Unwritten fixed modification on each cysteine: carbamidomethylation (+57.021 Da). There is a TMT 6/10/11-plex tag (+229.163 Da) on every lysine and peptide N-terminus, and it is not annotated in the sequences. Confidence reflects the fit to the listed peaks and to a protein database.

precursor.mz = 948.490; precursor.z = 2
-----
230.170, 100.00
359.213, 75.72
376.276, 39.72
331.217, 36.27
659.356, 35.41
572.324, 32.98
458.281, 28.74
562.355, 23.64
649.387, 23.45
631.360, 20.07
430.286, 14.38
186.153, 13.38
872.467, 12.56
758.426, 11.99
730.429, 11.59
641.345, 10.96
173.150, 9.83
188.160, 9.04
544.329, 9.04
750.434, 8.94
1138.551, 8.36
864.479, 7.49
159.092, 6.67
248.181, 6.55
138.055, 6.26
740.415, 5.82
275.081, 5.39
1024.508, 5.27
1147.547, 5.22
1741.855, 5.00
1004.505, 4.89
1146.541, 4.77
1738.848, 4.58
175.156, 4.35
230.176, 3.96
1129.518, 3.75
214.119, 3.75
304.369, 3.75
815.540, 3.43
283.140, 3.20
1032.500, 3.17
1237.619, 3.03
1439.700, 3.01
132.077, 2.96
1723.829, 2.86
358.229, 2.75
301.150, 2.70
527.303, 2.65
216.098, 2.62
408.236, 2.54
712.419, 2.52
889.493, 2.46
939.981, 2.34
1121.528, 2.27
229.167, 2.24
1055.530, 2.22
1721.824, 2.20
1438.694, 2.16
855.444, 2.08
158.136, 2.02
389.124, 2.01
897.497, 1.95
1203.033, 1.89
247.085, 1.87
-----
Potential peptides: {"EVNSVNCNTSWK": 0.99}
Chemical formula: C75[13C]8H132N20[15N]2O26S
Intensity explained: 85%
Backbone bonds with an ion: 11 of 11
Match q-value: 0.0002
Precursor neutral mass: 1894.965 Da
Peak assignments: {"376.276": "y1", "562.355": "y2", "649.387": "y3", "750.434": "y4", "864.479": "y5", "1024.508": "y6", "1138.551": "y7", "1237.619": "y8", "1438.694": "y10", "359.213": "b1", "458.281": "b2", "572.324": "b3", "659.356": "b4", "758.426": "b5", "872.467": "b6", "1032.500": "b7", "1146.541": "b8", "1121.528": "y7-NH3", "641.345": "b4-H2O", "740.415": "b5-H2O", "855.444": "b6-NH3", "1129.518": "b8-NH3", "331.217": "a1", "430.286": "a2", "544.329": "a3", "631.360": "a4", "730.429": "a5", "1004.505": "a7", "939.981": "precursor-NH3++", "214.119": "int(VN)", "216.098": "int(NT)", "247.085": "int(NC-CO)", "275.081": "int(NC)", "283.140": "int(VNS-H2O)", "301.150": "int(VNS)", "389.124": "int(NCN)", "159.092": "imm W", "230.170": "cleaved tag", "1147.547": "b8 isotope", "1439.700": "y10 isotope"}

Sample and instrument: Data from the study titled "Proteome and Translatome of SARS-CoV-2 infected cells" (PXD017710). Organism(s): Homo sapiens. The sample: run type: fraction series; material: cells; fraction: 5. For digestion, trypsin was used. How were the spectra acquired? On Q Exactive HF, using HCD.